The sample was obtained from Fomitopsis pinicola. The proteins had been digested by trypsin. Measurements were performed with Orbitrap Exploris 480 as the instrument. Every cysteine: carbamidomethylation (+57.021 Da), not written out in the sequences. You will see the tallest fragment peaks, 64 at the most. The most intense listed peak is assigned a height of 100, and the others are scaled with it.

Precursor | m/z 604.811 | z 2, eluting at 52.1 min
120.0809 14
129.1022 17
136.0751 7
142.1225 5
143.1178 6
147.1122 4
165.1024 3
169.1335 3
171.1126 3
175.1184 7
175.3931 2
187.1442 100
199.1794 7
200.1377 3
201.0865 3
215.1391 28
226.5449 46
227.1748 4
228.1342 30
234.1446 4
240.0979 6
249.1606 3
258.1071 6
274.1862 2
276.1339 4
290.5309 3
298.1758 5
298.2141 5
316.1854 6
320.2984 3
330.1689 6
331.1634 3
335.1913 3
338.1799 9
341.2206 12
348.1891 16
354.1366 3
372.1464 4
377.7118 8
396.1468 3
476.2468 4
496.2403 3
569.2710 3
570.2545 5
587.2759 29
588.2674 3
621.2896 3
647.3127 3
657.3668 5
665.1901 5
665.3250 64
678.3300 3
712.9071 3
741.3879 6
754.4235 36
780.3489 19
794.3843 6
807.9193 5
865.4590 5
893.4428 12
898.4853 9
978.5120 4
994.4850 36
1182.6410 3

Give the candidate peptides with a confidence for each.
  TITIDPTEYR (high)

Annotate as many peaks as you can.
175.1184 [y1], 338.1799 [y2], 665.3250 [y5], 780.3489 [y6], 893.4428 [y7], 994.4850 [y8], 215.1391 [b2], 316.1854 [b3], 647.3127 [y5-H2O], 298.1758 [b3-H2O], 187.1442 [a2], 136.0751 [imm(Y)]

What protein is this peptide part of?
Coatomer subunit alpha (DAEQUDRAFT_668545, A0A165QUH2, Daedalea quercina), residues 588 to 597; the same sequence is also encoded elsewhere (other genes: 1).

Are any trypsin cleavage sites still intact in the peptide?
No missed sites.

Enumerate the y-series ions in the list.
y1, y2, y5, y6, y7 and y8.

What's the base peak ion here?
The signal at m/z 187.1442 is annotated a2: the first 2 residues (TI), charge 1+, minus CO.